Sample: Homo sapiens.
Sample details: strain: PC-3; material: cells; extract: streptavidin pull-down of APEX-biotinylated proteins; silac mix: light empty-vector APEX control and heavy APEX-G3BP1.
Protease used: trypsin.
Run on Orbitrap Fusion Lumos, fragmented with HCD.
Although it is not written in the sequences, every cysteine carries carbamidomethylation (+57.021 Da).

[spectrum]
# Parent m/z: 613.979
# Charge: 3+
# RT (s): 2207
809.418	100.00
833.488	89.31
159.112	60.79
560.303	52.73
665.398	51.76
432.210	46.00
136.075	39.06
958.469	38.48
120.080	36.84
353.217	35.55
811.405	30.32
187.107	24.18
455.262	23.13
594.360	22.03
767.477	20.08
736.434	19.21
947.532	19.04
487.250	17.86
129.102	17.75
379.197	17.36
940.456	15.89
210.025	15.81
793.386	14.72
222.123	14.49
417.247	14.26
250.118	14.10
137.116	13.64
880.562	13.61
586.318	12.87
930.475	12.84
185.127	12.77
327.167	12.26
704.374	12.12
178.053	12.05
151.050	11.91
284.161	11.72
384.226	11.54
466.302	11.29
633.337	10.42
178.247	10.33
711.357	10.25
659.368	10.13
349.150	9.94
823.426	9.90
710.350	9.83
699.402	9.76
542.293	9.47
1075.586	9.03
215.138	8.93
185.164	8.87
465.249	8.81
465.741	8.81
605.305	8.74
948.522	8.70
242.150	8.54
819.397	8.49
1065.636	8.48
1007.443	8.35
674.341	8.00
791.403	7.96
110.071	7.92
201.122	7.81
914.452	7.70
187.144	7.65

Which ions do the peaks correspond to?
185.127 -> y1; 353.217 -> y3; 466.302 -> y4; 594.360 -> y5; 665.398 -> y6; 736.434 -> y7; 833.488 -> y8; 417.247 -> y8++; 947.532 -> y9; 1075.586 -> y10; 187.107 -> b2; 1007.443 -> b9; 159.112 -> a2; 384.226 -> internal AAQI; 136.075 -> immonium Y

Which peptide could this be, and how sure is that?
SVTDYAQQNPAAQIPAR[+10.0083] (prob. 0.99)

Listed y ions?
y1, y3, y4, y5, y6, y7, y8, y9 and y10.

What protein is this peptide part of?
Isoform 6 of Unconventional myosin-VI (MYO6, Q9UM54-6), residues 1142 to 1158.

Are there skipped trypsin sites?
The peptide contains none.

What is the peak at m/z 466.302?
The peak at m/z 466.302 is assigned to y4, which represents the last 4 residues (IPAR), charge 1+.